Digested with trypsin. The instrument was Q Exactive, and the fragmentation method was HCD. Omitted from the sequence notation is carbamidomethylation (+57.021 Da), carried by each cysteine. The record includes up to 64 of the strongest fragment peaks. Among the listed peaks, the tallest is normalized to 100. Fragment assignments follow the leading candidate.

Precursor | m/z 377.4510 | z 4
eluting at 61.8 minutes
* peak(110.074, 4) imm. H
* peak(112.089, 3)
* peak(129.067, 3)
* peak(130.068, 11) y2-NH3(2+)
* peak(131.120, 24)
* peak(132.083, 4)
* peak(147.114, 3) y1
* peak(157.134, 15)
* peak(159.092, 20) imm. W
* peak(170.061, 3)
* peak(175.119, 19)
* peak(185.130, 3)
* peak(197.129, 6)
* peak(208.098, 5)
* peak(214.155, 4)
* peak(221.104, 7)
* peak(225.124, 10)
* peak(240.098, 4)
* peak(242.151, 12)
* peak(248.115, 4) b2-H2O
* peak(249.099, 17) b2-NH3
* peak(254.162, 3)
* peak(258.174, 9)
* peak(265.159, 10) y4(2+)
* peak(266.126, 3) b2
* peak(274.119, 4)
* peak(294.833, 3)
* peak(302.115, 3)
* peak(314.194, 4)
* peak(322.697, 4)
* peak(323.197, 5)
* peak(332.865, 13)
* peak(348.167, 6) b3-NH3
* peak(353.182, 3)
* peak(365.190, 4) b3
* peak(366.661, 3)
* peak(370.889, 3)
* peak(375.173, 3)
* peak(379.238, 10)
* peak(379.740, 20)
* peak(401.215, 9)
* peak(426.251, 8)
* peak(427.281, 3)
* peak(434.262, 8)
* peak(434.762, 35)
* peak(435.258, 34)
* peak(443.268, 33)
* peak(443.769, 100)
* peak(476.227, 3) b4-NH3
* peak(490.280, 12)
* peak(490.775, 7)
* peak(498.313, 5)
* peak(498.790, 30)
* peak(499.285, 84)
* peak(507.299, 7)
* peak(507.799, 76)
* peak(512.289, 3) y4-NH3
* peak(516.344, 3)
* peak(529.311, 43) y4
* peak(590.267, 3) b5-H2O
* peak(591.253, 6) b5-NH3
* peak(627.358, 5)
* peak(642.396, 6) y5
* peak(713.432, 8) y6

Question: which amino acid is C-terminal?
It is lysine (K).

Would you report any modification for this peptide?
The answer is no.

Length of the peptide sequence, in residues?
Its length is 12 residues.

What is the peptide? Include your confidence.
QHVQDWAIPREK
ID confidence: 99%

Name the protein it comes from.
L-gulonolactone oxidase (Gulo, P58710), residues 304 to 315.